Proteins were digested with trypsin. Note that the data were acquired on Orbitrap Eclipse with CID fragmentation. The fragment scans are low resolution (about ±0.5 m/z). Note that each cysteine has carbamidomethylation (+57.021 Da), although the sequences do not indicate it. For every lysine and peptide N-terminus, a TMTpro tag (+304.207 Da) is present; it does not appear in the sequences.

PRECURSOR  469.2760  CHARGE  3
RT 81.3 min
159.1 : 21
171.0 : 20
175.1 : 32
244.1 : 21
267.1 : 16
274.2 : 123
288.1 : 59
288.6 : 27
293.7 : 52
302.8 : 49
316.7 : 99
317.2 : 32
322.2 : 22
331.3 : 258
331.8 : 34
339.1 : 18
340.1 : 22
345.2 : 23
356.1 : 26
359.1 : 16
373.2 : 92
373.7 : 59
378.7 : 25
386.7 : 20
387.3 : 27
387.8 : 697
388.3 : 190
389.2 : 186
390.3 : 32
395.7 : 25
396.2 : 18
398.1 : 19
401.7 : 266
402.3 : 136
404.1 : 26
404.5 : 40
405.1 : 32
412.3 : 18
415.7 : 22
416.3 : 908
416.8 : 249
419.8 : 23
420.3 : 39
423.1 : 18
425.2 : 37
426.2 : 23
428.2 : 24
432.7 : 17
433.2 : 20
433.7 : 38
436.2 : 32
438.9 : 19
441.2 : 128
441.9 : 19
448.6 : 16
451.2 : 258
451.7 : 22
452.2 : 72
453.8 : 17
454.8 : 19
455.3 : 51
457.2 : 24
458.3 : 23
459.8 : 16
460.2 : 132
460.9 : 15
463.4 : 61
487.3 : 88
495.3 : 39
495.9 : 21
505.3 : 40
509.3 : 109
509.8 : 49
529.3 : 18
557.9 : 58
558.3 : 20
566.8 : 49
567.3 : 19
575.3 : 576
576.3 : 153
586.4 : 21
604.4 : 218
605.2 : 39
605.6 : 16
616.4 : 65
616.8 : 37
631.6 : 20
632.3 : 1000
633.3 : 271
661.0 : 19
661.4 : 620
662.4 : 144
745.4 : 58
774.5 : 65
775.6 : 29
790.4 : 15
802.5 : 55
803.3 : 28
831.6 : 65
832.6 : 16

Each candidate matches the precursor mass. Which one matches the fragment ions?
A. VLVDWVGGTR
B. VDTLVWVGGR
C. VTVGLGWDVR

C, sequence VTVGLGWDVR. Matched b and y ions: 6 for A, 5 for B and 18 for C.

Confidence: 99%
Peak labels: 175.1 y1 | 274.2 y2 | 389.2 y3 | 575.3 y4 | 632.3 y5 | 316.7 y5++ | 745.4 y6 | 373.2 y6++ | 802.5 y7 | 401.7 y7++ | 451.2 y8++ | 505.3 b2 | 604.4 b3 | 661.4 b4 | 331.3 b4++ | 774.5 b5 | 387.8 b5++ | 831.6 b6 | 416.3 b6++ | 509.3 b7++ | 487.3 b2-H2O | 159.1 Imm-W | 390.3 y3 iso1 | 576.3 y4 iso1 | 633.3 y5 iso1 | 662.4 b4 iso1 | 775.6 b5 iso1 | 803.3 y7 iso1 | 832.6 b6 iso1